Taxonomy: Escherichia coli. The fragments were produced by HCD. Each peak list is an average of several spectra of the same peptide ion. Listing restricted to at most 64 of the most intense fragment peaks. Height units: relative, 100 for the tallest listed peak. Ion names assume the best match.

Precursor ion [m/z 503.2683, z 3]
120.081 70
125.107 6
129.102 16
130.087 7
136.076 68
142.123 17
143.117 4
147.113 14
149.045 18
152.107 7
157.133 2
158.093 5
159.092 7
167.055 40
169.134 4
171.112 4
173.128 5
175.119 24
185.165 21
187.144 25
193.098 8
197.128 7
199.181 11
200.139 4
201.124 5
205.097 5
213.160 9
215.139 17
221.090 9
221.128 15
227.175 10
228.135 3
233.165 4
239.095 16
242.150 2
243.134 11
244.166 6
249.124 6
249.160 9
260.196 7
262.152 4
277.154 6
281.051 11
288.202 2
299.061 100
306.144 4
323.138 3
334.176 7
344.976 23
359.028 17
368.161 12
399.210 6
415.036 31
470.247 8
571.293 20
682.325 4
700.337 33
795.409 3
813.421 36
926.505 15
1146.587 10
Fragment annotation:
F immonium	120.081
Y immonium	136.076
y1-17	158.093
y1	175.119
a2	187.144
int GY-28	193.098
b2-18	197.128
int LL-28	199.181
int FG	205.097
b2	215.139
int GY	221.090
int TF-28	221.128
int LL	227.175
int LE	243.134
int TF	249.124
int YL-28	249.160
y2	262.152
int YL	277.154
int TFG	306.144
int GYL	334.176
int FGY	368.161
y3	399.210
y4	470.247
y5	571.293
y6-18	682.325
y6	700.337
y7-18	795.409
y7	813.421
y8	926.505
y10	1146.587
Matches:
  LTFGYLLETAHSR (0.99)
Mods: none | Chemical formula: C69H106N18O20 | Calculated mass: 1506.7831 Da | Share of listed intensity explained: 53% | Protein: Phosphoribosyl 1,2-cyclic phosphate phosphodiesterase (phnP, P16692) | Location: 146-158 | Species: Escherichia coli